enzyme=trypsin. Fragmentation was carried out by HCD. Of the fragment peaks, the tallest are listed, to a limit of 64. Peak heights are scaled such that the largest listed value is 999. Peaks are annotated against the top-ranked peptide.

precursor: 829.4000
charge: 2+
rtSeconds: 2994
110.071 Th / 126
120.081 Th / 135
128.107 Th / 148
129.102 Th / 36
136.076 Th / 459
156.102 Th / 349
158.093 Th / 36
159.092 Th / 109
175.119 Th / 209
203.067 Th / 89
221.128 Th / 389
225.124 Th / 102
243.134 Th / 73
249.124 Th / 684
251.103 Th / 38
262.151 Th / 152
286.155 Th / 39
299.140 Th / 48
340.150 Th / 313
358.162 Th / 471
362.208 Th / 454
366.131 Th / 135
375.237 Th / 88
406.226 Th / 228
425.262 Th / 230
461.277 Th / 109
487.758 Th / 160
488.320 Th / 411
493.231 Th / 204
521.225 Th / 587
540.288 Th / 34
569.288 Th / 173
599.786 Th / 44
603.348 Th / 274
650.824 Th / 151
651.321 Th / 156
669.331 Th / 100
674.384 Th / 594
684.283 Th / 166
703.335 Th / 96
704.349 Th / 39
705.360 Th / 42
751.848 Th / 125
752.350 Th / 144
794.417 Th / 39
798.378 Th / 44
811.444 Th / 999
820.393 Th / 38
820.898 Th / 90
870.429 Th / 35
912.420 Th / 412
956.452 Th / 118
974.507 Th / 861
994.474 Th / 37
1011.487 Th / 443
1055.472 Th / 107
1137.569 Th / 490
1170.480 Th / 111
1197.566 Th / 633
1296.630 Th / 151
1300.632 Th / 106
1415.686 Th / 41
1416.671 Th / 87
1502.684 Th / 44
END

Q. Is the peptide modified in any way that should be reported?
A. Yes. Modification(s): acetylation on the N-terminus.

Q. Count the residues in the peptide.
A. 13 residues.

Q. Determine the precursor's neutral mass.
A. Take the m/z, subtract 1.00728, multiply what remains by 2, and you get 1656.785 Da.

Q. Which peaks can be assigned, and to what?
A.
mz,ion
110.071,imm(H)
128.107,a1
136.076,imm(Y)
156.102,b1
158.093,y1-NH3
175.119,y1
203.067,int. SD
225.124,b2-H2O
243.134,b2
262.151,y2
340.150,b3-H2O
358.162,b3
366.131,int. SDY
375.237,y3
406.226,y7²⁺
487.758,y8²⁺
488.320,y4
493.231,a4
521.225,b4
569.288,y9²⁺
603.348,y5
650.824,y10²⁺
651.321,y10²⁺ isotope
674.384,y6
684.283,b5
751.848,y12²⁺
752.350,y12²⁺ isotope
794.417,y7-NH3
811.444,y7
820.393,p-H2O²⁺
974.507,y8
1137.569,y9
1170.480,b9
1300.632,y10
1502.684,y12

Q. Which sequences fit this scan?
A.
1. (ac)-LSDYYYHADLLSR - very high